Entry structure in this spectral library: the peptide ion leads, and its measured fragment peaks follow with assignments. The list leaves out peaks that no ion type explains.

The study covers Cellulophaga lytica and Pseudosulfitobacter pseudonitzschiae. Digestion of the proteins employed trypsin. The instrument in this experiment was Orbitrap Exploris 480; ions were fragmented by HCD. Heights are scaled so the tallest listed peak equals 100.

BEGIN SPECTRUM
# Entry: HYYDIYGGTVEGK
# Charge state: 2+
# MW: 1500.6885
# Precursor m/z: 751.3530
idx & mz & relative abundance & assignment \\
1 & 110.071 & 78.4 & immonium H \\
2 & 129.102 & 13.2 & y1-H2O \\
3 & 130.087 & 5.3 & y1-NH3 \\
4 & 136.076 & 12.8 & immonium Y \\
5 & 147.113 & 9.0 & y1 \\
6 & 186.124 & 6.7 & y2-H2O \\
7 & 204.134 & 33.2 & y2 \\
8 & 273.135 & 71.6 & a2 \\
9 & 301.130 & 100.0 & b2 \\
10 & 315.167 & 22.6 & y3-H2O \\
11 & 333.177 & 21.3 & y3 \\
12 & 432.246 & 10.9 & y4 \\
13 & 442.163 & 8.6 & internal YYD \\
14 & 446.183 & 21.5 & b3-H2O \\
15 & 464.194 & 12.2 & b3 \\
16 & 533.294 & 5.2 & y5 \\
17 & 579.219 & 23.9 & b4 \\
18 & 590.318 & 8.2 & y6 \\
19 & 647.337 & 29.8 & y7 \\
20 & 664.306 & 9.1 & a5 \\
21 & 692.305 & 23.7 & b5 \\
22 & 742.347 & 19.6 & prec-H2O^2 \\
23 & 810.399 & 35.9 & y8 \\
24 & 827.370 & 5.0 & a6 \\
25 & 855.366 & 15.2 & b6 \\
26 & 923.488 & 16.9 & y9 \\
27 & 969.410 & 6.6 & b8 \\
28 & 1038.512 & 22.6 & y10 \\
29 & 1052.451 & 10.9 & b9-H2O \\
30 & 1070.459 & 12.9 & b9 \\
31 & 1151.520 & 8.3 & b10-H2O \\
32 & 1169.531 & 9.1 & b10 \\
33 & 1201.575 & 83.0 & y11 \\
34 & 1298.563 & 10.6 & b11 \\
35 & 1364.638 & 34.0 & y12 \\
END SPECTRUM
Conf.: 0.99

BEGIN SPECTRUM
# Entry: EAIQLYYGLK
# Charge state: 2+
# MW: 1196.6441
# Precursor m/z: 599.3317
idx & mz & relative abundance & assignment \\
1 & 101.071 & 15.8 & immonium Q \\
2 & 102.055 & 6.3 & a1 \\
3 & 129.102 & 9.9 & y1-H2O \\
4 & 130.087 & 5.8 & y1-NH3 \\
5 & 136.075 & 12.0 & immonium Y \\
6 & 147.113 & 13.6 & y1 \\
7 & 173.092 & 28.9 & a2 \\
8 & 183.076 & 17.0 & b2-H2O \\
9 & 201.087 & 50.8 & b2 \\
10 & 214.155 & 4.8 & internal IQ-CO \\
11 & 242.150 & 27.3 & internal IQ \\
12 & 260.198 & 5.6 & y2 \\
13 & 296.160 & 17.1 & b3-H2O \\
14 & 313.188 & 11.2 & internal AIQ \\
15 & 314.174 & 6.1 & b3 \\
16 & 317.219 & 29.6 & y3 \\
17 & 384.155 & 8.9 & internal YYG \\
18 & 405.214 & 6.1 & internal QLY \\
19 & 424.219 & 18.5 & b4-H2O \\
20 & 442.231 & 4.3 & b4 \\
21 & 480.283 & 45.5 & y4 \\
22 & 497.240 & 6.1 & internal LYYG \\
23 & 537.307 & 6.8 & b5-H2O \\
24 & 643.346 & 68.2 & y5 \\
25 & 756.429 & 100.0 & y6 \\
26 & 867.463 & 67.4 & y7-NH3 \\
27 & 884.489 & 88.7 & y7 \\
28 & 997.568 & 27.9 & y8 \\
END SPECTRUM
Conf.: 0.99